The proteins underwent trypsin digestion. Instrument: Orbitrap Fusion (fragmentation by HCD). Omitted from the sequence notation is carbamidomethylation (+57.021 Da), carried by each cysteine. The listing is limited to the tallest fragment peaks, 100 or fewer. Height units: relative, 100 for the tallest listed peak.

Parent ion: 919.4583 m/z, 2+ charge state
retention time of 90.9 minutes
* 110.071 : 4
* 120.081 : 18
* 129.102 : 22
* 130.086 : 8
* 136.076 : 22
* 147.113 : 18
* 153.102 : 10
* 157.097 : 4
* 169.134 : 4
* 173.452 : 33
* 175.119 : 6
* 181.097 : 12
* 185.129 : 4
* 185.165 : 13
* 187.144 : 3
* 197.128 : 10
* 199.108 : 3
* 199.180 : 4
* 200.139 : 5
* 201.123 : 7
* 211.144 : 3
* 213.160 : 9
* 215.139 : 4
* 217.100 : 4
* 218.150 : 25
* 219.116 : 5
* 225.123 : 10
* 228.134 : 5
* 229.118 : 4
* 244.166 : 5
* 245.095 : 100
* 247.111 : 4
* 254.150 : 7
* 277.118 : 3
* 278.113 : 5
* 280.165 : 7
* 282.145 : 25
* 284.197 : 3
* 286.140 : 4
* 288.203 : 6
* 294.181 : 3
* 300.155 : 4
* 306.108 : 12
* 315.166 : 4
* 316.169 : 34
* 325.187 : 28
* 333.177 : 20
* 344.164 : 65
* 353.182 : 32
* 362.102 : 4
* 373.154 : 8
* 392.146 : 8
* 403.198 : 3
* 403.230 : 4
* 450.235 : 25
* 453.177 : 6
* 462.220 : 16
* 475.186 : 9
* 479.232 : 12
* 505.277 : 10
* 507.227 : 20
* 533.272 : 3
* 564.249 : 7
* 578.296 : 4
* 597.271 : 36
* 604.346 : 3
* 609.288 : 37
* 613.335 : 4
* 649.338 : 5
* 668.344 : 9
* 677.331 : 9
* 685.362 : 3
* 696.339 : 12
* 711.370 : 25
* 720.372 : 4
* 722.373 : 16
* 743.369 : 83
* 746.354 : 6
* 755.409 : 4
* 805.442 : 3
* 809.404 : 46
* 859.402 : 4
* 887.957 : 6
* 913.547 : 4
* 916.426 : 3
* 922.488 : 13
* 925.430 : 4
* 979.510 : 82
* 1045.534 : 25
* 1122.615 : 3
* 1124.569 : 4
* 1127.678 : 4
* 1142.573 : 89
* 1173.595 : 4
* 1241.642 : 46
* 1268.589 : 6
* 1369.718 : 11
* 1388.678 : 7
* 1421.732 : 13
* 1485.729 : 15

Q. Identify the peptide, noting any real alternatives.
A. (-17.03)-QIGAPM(+15.99)VYGLSIFEDAK, 99%

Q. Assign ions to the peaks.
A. 245.095 is internal PM(+15.99) | 1142.573 is y10 | 743.369 is y13^2+ | 979.510 is y9 | 344.164 is internal PM(+15.99)V | 809.404 is y7 | 1241.642 is y11 | 609.288 is y5 | 597.271 is b6 | 353.182 is b4 | 325.187 is a4 | 218.150 is y2 | 282.145 is b3 | 450.235 is b5 | 711.370 is y13-64^2+ | 129.102 is y1-18 | 136.076 is Imm-Y | 333.177 is y3 | 507.227 is internal PM(+15.99)VY | 120.081 is Imm-F | 147.113 is y1 | 722.373 is y6 | 462.220 is y4 | 1485.729 is y13 | 1421.732 is y13-64 | 922.488 is y8 | 696.339 is b7 | 225.123 is b2 | 197.128 is a2 | 677.331 is internal PM(+15.99)VYGL | 668.344 is a7 | 373.154 is internal GAPM(+15.99) | 392.146 is internal FED | 130.086 is y1-17 | 1388.678 is y12 | 564.249 is internal PM(+15.99)VYG | 201.123 is y2-17 | 254.150 is a3 | 200.139 is y2-18 | 219.116 is internal M(+15.99)V-28 | 247.111 is internal M(+15.99)V | 859.402 is b8 | 1124.569 is y10-18 | 315.166 is y3-18 | 217.100 is internal PM(+15.99)-28 | 533.272 is b6-64 | 277.118 is internal FE | 916.426 is b9

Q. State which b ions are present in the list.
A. b2, b3, b4, b5, b6, b7, b8 and b9.

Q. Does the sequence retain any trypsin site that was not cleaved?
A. No, none.

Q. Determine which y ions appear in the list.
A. y1, y2, y3, y4, y5, y6, y7, y8, y9, y10, y11, y12 and y13.

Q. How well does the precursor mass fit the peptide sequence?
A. Theoretical m/z = 919.4557, thus error = +2.9 ppm.